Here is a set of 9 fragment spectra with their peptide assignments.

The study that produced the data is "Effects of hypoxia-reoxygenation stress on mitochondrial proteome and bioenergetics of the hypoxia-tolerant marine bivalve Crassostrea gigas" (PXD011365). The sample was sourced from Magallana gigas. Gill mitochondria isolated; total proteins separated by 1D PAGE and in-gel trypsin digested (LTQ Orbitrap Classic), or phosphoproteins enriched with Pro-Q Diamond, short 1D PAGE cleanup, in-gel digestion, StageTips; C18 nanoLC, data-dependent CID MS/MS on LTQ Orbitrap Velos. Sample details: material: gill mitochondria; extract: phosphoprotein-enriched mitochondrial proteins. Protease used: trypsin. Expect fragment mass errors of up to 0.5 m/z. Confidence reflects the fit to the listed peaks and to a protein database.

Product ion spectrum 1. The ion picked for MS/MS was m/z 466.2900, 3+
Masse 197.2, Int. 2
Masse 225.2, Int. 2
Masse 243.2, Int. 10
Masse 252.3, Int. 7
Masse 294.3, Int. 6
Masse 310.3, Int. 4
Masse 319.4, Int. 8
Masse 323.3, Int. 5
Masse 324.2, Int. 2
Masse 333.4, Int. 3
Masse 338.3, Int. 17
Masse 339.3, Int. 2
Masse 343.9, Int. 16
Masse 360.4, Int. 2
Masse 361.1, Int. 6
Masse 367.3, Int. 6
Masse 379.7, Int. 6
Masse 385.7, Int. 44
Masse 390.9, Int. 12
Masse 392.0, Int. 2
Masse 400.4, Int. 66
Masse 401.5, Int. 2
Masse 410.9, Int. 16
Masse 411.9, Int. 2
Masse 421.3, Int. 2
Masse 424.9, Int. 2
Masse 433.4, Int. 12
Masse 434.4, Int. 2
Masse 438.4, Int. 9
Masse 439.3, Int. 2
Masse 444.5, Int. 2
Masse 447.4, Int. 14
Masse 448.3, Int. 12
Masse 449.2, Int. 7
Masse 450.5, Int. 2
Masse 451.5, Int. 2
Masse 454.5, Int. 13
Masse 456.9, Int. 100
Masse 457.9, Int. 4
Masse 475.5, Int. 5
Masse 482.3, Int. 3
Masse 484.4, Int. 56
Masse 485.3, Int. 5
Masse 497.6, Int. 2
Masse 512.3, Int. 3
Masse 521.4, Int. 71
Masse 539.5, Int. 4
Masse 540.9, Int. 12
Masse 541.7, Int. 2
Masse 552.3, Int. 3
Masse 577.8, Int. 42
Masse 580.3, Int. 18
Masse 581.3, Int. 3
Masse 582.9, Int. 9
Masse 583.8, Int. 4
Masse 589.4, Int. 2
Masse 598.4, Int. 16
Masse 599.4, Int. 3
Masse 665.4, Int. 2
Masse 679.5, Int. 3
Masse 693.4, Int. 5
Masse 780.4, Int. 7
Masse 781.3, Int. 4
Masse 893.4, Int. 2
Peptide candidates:
#1 EILEILVNGLKR - 99%
Elemental formula: C63H113N17O18
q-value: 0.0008
Observed mass: 1395.848 Da
Peaks accounted for: 343.9 = y6++, 400.4 = y7++, 456.9 = y8++, 521.4 = y9++, 577.8 = y10++, 385.7 = y10+++, 243.2 = b2, 598.4 = b5, 225.2 = b2-H2O, 338.3 = b3-H2O, 580.3 = b5-H2O, 581.3 = b5-H2O M+1, 599.4 = b5 M+1

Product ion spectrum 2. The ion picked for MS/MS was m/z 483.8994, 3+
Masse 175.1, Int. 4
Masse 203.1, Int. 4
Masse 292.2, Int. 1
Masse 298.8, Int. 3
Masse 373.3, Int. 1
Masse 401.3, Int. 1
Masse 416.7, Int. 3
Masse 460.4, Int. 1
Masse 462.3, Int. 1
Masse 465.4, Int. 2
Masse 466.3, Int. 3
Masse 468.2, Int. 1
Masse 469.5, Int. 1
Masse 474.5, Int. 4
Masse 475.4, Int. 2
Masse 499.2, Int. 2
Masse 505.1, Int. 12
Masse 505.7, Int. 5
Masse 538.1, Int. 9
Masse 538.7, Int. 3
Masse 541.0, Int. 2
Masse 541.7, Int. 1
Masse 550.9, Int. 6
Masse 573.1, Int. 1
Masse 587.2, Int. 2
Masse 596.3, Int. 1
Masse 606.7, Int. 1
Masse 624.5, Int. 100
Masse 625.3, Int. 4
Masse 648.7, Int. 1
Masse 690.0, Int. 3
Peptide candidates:
#1 AMFEFLDPSHQK - 90%
Elemental formula: C66H96N16O19S
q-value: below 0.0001
Observed mass: 1448.676 Da
Peaks accounted for: 298.8 = y5++, 550.9 = y9++, 624.5 = y10++, 416.7 = y10+++, 690.0 = y11++, 203.1 = b2, 175.1 = a2

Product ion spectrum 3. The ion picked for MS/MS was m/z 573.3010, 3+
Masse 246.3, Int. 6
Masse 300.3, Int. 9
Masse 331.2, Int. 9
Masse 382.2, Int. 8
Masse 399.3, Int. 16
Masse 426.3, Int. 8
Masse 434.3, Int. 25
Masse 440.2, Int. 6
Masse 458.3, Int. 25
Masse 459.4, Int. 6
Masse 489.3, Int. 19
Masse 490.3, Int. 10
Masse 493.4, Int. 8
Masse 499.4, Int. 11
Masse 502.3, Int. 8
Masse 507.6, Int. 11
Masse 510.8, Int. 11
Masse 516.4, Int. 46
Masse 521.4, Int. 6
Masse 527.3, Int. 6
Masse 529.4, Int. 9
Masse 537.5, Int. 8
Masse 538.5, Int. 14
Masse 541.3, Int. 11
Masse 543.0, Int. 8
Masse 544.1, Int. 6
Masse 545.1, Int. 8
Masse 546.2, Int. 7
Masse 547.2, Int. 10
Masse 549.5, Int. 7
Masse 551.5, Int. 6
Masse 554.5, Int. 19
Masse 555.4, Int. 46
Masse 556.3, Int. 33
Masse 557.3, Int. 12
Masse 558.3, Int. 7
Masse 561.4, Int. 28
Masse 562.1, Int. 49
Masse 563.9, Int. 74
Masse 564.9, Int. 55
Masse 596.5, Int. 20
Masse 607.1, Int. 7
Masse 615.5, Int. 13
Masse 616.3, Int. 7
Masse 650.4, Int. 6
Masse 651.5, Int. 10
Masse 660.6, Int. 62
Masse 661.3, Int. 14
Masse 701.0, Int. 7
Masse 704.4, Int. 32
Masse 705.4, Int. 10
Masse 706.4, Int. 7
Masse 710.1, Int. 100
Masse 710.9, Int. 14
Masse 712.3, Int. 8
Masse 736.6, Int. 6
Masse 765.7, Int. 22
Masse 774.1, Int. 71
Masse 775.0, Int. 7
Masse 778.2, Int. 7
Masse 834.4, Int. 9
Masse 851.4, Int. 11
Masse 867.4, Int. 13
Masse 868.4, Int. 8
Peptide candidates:
#1 GNQVKPQVYQSGGEVK - 99%
Elemental formula: C74H120N22O25
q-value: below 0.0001
Observed mass: 1716.881 Da
Peaks accounted for: 246.3 = y2, 489.3 = y5, 704.4 = y7, 867.4 = y8, 434.3 = y8++, 660.6 = y12++, 710.1 = y13++, 774.1 = y14++, 516.4 = y14+++, 554.5 = y15+++, 300.3 = b3, 399.3 = b4, 527.3 = b5, 851.4 = b8, 426.3 = b8++, 615.5 = b11++, 382.2 = b4-NH3, 596.5 = y11++ or a6, 705.4 = y7 M+1, 868.4 = y8 M+1

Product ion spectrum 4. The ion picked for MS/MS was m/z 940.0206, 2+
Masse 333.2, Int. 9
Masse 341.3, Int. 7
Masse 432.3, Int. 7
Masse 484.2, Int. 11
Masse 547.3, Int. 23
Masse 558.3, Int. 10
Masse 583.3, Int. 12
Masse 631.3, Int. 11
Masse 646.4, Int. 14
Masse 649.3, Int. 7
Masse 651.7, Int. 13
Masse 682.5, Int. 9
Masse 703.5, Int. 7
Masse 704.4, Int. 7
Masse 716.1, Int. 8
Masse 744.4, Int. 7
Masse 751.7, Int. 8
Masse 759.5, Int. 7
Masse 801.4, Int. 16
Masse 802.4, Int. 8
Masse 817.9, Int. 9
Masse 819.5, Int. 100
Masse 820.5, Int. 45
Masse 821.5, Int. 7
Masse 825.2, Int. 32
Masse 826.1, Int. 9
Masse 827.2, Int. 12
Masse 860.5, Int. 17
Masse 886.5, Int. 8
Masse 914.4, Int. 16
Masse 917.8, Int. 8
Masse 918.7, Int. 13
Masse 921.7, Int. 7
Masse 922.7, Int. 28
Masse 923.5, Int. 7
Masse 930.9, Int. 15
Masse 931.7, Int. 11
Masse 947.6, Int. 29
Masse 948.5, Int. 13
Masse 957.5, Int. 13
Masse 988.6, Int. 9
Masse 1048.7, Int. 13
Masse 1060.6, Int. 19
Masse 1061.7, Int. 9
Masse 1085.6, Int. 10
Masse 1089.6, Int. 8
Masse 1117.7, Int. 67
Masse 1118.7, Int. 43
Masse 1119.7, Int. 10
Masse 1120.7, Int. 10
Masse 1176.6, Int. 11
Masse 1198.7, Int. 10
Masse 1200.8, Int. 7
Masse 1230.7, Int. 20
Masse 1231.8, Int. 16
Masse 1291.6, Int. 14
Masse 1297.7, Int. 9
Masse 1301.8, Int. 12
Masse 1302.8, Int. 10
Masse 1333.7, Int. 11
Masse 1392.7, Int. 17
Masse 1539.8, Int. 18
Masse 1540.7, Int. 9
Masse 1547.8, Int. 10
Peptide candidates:
#1 TEFAEALGLKPTSIFVR - 99%
Elemental formula: C87H139N21O25
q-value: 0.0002
Observed mass: 1878.027 Da
Peaks accounted for: 819.5 = y7, 947.6 = y8, 1060.6 = y9, 1117.7 = y10, 1230.7 = y11, 1301.8 = y12, 651.7 = y12++, 716.1 = y13++, 751.7 = y14++, 825.2 = y15++, 649.3 = b6, 631.3 = b6-H2O, 744.4 = b7-H2O, 801.4 = b8-H2O, 914.4 = b9-H2O, 930.9 = precursor-H2O++, 820.5 = y7 M+1, 948.5 = y8 M+1, 1061.7 = y9 M+1, 1118.7 = y10 M+1, 1231.8 = y11 M+1, 1302.8 = y12 M+1

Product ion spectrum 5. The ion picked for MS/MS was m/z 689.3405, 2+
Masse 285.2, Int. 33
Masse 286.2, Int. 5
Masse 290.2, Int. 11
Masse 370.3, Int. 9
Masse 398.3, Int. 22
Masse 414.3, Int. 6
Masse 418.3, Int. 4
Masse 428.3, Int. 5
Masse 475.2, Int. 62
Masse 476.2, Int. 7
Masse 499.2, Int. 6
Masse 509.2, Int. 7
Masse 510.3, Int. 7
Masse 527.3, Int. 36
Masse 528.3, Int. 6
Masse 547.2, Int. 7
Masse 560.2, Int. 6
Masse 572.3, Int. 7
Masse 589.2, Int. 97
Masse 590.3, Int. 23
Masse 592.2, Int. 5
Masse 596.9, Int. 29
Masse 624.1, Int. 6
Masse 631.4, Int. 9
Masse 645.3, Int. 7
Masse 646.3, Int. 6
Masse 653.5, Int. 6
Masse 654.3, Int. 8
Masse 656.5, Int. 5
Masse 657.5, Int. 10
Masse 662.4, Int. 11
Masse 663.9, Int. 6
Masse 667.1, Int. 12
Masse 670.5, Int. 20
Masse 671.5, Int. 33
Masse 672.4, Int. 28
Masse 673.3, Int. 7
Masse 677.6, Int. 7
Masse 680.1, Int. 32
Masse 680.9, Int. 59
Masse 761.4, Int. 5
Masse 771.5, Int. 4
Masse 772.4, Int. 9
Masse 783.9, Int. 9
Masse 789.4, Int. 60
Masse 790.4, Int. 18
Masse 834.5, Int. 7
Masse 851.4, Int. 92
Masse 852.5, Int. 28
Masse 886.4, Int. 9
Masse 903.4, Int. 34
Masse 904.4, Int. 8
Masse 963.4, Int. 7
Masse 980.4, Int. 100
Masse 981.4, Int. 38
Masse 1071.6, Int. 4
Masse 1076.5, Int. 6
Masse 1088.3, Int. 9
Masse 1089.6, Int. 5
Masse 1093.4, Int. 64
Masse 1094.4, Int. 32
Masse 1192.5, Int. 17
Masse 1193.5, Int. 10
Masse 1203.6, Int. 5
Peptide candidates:
#1 GQVIEYVNGQDR - 99%
Elemental formula: C58H92N18O21
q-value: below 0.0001
Observed mass: 1376.666 Da
Peaks accounted for: 290.2 = y2, 475.2 = y4, 589.2 = y5, 851.4 = y7, 980.4 = y8, 1093.4 = y9, 547.2 = y9++, 1192.5 = y10, 596.9 = y10++, 285.2 = b3, 398.3 = b4, 527.3 = b5, 789.4 = b7, 903.4 = b8, 1203.6 = b11, 572.3 = y5-NH3, 963.4 = y8-NH3, 1076.5 = y9-NH3, 510.3 = b5-NH3, 771.5 = b7-H2O, 772.4 = b7-NH3, 886.4 = b8-NH3, 1071.6 = b10-NH3, 370.3 = a4, 499.2 = a5, 761.4 = a7, 680.1 = precursor-H2O++, 476.2 = y4 M+1, 528.3 = b5 M+1, 590.3 = y5 M+1, 790.4 = b7 M+1, 852.5 = y7 M+1, 904.4 = b8 M+1, 981.4 = y8 M+1, 1094.4 = y9 M+1, 1193.5 = y10 M+1

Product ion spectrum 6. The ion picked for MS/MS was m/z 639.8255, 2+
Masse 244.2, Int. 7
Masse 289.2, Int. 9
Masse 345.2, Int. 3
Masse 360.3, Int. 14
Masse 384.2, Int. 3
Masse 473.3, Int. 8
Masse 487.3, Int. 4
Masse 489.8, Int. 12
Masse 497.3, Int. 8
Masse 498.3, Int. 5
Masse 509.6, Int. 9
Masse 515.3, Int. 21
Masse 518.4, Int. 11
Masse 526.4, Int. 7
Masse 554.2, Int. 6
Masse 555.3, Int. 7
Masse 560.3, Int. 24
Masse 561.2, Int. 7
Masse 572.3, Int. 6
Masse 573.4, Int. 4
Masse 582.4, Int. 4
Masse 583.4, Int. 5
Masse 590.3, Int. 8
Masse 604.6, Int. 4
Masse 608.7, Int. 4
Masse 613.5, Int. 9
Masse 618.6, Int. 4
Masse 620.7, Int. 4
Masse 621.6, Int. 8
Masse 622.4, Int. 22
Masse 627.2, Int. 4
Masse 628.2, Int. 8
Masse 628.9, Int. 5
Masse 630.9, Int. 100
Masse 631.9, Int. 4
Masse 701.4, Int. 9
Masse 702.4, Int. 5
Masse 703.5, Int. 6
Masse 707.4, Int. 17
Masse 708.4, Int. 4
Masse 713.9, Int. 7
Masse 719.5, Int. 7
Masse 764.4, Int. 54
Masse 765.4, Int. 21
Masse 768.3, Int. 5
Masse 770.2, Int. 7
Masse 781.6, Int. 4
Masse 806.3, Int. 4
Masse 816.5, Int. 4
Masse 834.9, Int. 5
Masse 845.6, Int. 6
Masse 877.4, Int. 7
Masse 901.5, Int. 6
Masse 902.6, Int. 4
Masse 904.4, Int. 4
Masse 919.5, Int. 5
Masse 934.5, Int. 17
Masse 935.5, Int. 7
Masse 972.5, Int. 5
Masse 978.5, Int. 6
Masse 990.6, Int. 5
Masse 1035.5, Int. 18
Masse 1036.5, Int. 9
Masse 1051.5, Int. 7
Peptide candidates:
#1 DQTGLGFSIAGGR - 99%
Elemental formula: C54H87N17O19
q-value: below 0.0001
Observed mass: 1277.636 Da
Peaks accounted for: 289.2 = y3, 360.3 = y4, 473.3 = y5, 560.3 = y6, 707.4 = y7, 764.4 = y8, 877.4 = y9, 934.5 = y10, 1035.5 = y11, 518.4 = y11++, 582.4 = y12++, 244.2 = b2, 345.2 = b3, 515.3 = b5, 572.3 = b6, 719.5 = b7, 806.3 = b8, 919.5 = b9, 990.6 = b10, 384.2 = b4-H2O, 497.3 = b5-H2O, 554.2 = b6-H2O, 555.3 = b6-NH3, 701.4 = b7-H2O, 901.5 = b9-H2O, 972.5 = b10-H2O, 487.3 = a5, 630.9 = precursor-H2O++, 561.2 = y6 M+1, 708.4 = y7 M+1, 765.4 = y8 M+1, 935.5 = y10 M+1, 1036.5 = y11 M+1

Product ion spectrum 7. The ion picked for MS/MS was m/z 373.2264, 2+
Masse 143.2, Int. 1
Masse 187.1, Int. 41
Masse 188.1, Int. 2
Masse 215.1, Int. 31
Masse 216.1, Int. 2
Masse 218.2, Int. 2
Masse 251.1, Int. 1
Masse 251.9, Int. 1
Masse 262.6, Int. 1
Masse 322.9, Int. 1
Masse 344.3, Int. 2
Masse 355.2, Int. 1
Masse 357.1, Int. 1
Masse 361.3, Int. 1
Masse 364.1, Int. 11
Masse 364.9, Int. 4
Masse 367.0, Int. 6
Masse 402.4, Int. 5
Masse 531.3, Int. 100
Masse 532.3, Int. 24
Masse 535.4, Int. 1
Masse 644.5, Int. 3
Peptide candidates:
#1 TLEALAK - 98%
Elemental formula: C33H60N8O11
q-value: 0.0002
Observed mass: 744.438 Da
Peaks accounted for: 218.2 = y2, 402.4 = y4, 531.3 = y5, 644.5 = y6, 215.1 = b2, 187.1 = a2, 364.1 = precursor-H2O++, 532.3 = y5 M+1

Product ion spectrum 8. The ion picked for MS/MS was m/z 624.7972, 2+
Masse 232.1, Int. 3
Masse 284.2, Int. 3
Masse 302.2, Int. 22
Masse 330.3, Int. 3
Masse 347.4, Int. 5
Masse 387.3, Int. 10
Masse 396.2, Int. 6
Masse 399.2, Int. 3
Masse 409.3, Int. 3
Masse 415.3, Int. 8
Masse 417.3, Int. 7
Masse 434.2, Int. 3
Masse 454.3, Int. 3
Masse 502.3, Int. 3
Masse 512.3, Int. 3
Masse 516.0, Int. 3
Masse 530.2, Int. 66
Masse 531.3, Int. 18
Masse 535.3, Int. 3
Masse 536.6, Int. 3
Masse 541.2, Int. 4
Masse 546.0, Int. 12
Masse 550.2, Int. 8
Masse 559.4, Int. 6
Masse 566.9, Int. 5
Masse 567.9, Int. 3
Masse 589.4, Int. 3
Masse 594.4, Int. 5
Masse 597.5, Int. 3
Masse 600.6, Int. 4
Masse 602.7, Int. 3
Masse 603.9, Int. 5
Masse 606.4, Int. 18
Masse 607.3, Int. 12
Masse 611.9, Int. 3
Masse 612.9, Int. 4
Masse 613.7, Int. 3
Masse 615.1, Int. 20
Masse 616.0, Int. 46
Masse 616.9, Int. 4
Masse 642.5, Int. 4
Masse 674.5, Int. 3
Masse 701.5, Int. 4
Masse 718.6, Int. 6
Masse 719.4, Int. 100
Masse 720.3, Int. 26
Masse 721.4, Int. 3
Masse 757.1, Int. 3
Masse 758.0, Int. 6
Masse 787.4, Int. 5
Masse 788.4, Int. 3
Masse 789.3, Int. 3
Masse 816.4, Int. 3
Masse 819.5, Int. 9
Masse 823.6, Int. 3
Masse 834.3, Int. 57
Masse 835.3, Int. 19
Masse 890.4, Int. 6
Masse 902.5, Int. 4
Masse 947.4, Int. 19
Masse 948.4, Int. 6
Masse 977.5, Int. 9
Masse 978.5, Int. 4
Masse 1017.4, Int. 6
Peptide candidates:
#1 MGLLDPSTSDGR - 99%
Elemental formula: C50H85N15O20S
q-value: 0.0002
Observed mass: 1247.580 Da
Peaks accounted for: 232.1 = y2, 434.2 = y4, 535.3 = y5, 719.4 = y7, 834.3 = y8, 947.4 = y9, 302.2 = b3, 415.3 = b4, 530.2 = b5, 902.5 = b9, 1017.4 = b10, 816.4 = y8-H2O, 284.2 = b3-H2O, 512.3 = b5-H2O, 387.3 = a4, 502.3 = a5, 787.4 = a8, 616.0 = precursor-H2O++, 531.3 = b5 M+1, 720.3 = y7 M+1, 835.3 = y8 M+1, 948.4 = y9 M+1

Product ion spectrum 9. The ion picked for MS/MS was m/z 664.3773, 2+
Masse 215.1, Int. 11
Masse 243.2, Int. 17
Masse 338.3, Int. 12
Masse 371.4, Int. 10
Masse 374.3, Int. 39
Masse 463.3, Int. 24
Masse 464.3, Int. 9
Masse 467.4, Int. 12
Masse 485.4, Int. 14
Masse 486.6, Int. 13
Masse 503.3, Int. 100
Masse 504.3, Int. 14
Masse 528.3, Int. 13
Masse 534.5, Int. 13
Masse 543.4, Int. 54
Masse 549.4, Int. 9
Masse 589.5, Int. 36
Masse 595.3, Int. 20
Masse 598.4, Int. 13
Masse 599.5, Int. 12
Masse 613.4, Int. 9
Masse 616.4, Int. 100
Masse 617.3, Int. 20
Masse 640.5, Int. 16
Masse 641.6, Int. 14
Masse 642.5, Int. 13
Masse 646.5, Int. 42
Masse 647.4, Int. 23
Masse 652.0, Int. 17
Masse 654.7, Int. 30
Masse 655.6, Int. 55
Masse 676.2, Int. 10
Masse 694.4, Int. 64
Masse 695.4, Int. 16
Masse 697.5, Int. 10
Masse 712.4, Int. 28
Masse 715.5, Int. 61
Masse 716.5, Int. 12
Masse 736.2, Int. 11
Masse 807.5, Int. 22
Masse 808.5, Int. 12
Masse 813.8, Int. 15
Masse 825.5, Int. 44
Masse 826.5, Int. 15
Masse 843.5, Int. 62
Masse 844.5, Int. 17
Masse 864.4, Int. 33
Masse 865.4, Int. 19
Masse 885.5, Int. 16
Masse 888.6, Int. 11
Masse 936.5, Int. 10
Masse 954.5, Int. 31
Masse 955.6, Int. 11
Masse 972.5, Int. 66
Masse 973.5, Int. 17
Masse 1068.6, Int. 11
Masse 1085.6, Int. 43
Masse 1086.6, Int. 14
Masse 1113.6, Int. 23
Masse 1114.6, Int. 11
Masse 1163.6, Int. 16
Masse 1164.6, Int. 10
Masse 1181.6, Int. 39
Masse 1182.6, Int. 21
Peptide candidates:
#1 EIIEQVLENIK - 99%
Elemental formula: C59H102N14O20
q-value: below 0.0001
Observed mass: 1326.740 Da
Peaks accounted for: 374.3 = y3, 503.3 = y4, 616.4 = y5, 715.5 = y6, 843.5 = y7, 972.5 = y8, 1085.6 = y9, 543.4 = y9++, 243.2 = b2, 613.4 = b5, 712.4 = b6, 825.5 = b7, 954.5 = b8, 1181.6 = b10, 598.4 = y5-H2O, 697.5 = y6-H2O, 338.3 = b3-H2O, 467.4 = b4-H2O, 595.3 = b5-H2O, 694.4 = b6-H2O, 807.5 = b7-H2O, 936.5 = b8-H2O, 1163.6 = b10-H2O, 215.1 = a2, 485.4 = b4 or y4-H2O, 1068.6 = b9 or y9-NH3, 655.6 = precursor-H2O++, 504.3 = y4 M+1, 617.3 = y5 M+1, 695.4 = b6-H2O M+1, 716.5 = y6 M+1, 808.5 = b7-H2O M+1, 844.5 = y7 M+1, 973.5 = y8 M+1, 1086.6 = y9 M+1, 1182.6 = b10 M+1